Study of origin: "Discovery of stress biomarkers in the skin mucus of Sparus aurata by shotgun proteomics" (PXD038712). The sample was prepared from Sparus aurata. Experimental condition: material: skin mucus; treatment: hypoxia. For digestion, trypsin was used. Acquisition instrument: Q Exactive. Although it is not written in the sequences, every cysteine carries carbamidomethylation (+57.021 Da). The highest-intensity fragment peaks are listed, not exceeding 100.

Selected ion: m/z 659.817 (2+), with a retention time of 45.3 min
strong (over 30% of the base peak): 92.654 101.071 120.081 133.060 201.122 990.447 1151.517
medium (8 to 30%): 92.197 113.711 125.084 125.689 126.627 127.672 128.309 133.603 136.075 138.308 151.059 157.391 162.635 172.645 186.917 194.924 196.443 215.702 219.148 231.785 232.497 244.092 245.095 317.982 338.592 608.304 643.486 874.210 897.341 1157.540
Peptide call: LSQPPEGQVYSN [90%]
Formula: C57H87N15O21; Theoretical neutral mass: 1317.6201 Da; Intensity explained: 17%; Order not fixed by the main ion series: L1-S2, P4-S11
Annotated peaks: Imm-Q at 101.071; y1 at 133.060; Imm-Y at 136.075; b2 at 201.122; y9 at 990.447